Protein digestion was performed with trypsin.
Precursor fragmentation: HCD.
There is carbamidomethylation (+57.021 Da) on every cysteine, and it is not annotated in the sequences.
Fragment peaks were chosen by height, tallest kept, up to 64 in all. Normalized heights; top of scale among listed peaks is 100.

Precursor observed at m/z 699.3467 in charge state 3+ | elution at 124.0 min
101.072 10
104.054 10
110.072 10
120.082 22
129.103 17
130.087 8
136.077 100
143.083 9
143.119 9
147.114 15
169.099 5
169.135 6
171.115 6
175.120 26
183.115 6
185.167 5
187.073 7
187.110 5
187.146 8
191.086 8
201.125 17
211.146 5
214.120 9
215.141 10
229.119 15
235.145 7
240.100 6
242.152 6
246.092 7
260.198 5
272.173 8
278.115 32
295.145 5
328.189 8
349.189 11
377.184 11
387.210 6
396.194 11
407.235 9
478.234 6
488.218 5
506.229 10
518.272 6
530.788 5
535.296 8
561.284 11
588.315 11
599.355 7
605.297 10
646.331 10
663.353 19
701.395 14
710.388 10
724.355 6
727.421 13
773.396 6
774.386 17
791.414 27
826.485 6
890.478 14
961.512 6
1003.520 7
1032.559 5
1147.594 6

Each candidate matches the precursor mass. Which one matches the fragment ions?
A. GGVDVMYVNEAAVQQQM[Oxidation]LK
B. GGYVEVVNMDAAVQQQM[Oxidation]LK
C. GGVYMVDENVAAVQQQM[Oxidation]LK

B: GGYVEVVNMDAAVQQQM[Oxidation]LK. Matched ions (b and y): 10 for A, 14 for B and 11 for C.

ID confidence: 99%
Explained peaks:
136.08: imm Y
278.12: b3
791.41: y6
663.35: y5
129.10: y1-18
774.39: y6-17
201.13: VE-28 internal
147.11: y1
229.12: VE internal
890.48: y7
377.18: b4
349.19: a4
506.23: b5
605.30: b6
646.33: y5-17
104.05: imm M
101.07: imm Q
143.12: AV-28 internal
143.08: AA internal
407.24: y3
214.12: VN internal
535.30: y4
328.19: VEV internal
130.09: y1-17
187.07: DA internal
599.36: y5-64
246.09: NM internal
478.23: a5
171.12: AV internal
1147.59: y10
826.49: y7-64
518.27: y4-17
961.51: y8
242.15: AAV internal
260.20: y2
1032.56: y9
488.22: b5-18